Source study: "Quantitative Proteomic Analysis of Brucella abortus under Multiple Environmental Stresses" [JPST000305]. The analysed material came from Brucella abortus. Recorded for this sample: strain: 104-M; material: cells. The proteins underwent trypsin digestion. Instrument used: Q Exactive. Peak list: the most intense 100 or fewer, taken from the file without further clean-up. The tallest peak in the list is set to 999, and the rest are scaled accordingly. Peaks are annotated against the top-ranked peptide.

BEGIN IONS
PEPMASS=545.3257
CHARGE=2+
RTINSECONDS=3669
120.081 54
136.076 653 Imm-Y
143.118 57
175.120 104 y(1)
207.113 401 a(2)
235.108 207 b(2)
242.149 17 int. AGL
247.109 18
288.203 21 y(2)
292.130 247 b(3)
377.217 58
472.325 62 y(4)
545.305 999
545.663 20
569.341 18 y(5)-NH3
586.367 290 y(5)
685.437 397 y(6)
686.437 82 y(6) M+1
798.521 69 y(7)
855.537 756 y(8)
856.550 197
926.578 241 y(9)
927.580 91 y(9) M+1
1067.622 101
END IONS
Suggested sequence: YAGLVNALLR - 99%
Mods: none
Theoretical neutral mass: 1088.6342 Da
Error: +2.4 ppm
Share of listed intensity explained: 71%
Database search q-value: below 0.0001
Protein match: Sun, sun protein (sun, Q57B73)
Location: 144-153
Neutral mass: 1088.637 Da
Residues whose order the peaks leave open: A7-L8